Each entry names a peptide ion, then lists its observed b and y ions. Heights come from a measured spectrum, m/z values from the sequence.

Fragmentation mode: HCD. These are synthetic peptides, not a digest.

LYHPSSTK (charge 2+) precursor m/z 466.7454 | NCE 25
519.277; 100 y5
328.672; 92 y6++
656.336; 59 y6
414.214; 51 b3
410.203; 26 y7++
277.155; 20 b2
819.400; 10 y7
147.113; 9 y1
422.225; 4 y4
786.378; 3 b7

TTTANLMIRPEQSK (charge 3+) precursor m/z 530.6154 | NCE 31
694.372; 100 y12++
643.848; 46 y11++
608.329; 37 y10++
203.103; 26 b2
551.308; 14 y9++
988.524; 14 y8
494.766; 12 y8++
744.896; 11 y13++
857.484; 11 y7
588.299; 10 y5
744.400; 9 y6
147.113; 9 y1
304.150; 8 b3
234.145; 8 y2
362.203; 4 y3
1101.609; 4 y9
1215.651; 3 y10
429.246; 3 y7++
614.821; 2 b11++
372.704; 2 y6++
722.367; 1 b13++
1286.688; 1 y11
246.127; 1 y4++
375.187; 1 b4

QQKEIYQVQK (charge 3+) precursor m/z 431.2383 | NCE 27
665.362; 100 y5
502.298; 93 y4
374.240; 88 y3
147.113; 42 y1
275.171; 33 y2
333.184; 27 y5++
582.325; 22 y9++
518.295; 18 y8++
573.301; 14 b9++
514.262; 14 b4
778.446; 11 y6
627.346; 10 b5
907.488; 10 y7
257.124; 7 b2
790.409; 6 b6
395.708; 6 b6++
459.738; 5 b7++
509.272; 5 b8++
251.653; 3 y4++
389.727; 2 y6++
187.624; 2 y3++

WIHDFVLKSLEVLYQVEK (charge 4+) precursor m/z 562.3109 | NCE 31
666.346; 100 y5
503.282; 32 y4
779.430; 29 y6
684.869; 29 b11++
375.224; 28 y3
734.403; 26 b12++
911.477; 26 b7
798.393; 21 b6
276.155; 14 y2
147.113; 12 y1
333.676; 11 y5++
437.230; 9 b3
504.274; 9 y8++
699.325; 9 b5
390.219; 6 y6++
790.945; 5 b13++
1039.572; 5 b8
552.257; 5 b4
878.498; 4 y7
620.348; 4 b10++
563.806; 2 b9++
456.915; 2 b11+++
649.691; 1 y16+++
724.922; 1 y12++
300.171; 1 b2
1368.731; 1 b11

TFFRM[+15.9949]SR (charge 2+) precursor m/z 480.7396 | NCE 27
249.123; 100 b2
175.119; 70 y1
262.151; 27 y2
786.360; 20 b6
552.293; 20 b4
409.186; 20 y3
430.216; 18 y6++
356.682; 17 y5++
396.192; 10 b3
699.328; 4 b5